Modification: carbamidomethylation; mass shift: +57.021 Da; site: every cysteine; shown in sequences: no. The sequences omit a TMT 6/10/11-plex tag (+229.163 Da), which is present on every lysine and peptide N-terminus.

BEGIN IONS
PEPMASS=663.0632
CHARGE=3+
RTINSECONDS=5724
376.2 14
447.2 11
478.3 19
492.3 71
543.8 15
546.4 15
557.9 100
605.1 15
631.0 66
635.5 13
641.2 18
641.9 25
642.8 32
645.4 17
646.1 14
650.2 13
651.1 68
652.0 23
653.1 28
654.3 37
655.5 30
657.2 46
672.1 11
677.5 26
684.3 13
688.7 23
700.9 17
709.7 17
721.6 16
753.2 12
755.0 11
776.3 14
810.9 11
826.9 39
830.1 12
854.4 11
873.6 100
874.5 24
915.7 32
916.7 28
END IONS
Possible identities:
#1 HPLLVGHMPVMVAK | 99%
Modifications: only the fixed ones; Formula: C86[13C]8H157N21[15N]2O19S2; Theoretical neutral mass: 1986.1677 Da; Intensity explained: 41%; Protein: Rho guanine nucleotide exchange factor 10 (ARHGEF10, O15013); Residues: 877-890; Taxon: Homo sapiens; Observed mass: 1986.168 Da; Stretches of unproven order: P2-H7
Explained peaks: 376.2 (y1) | 447.2 (y2) | 492.3 (b7++) | 546.4 (y3) | 557.9 (b8++) | 657.2 (precursor-H2O+++) | 677.5 (y4) | 721.6 (b11++) | 776.3 (y5) | 810.9 (y13++) | 873.6 (y6) | 874.5 (y6 isotope)

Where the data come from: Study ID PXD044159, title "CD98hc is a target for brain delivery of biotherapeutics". The sample originates from Homo sapiens. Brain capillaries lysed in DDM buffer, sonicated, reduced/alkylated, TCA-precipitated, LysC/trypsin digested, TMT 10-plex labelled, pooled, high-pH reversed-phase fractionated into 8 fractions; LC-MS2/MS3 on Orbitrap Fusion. The protein sample was treated with trypsin for digestion. Tandem mass spectra were obtained on Orbitrap Fusion by means of CID fragmentation. Fragment m/z values are accurate only to about 0.5.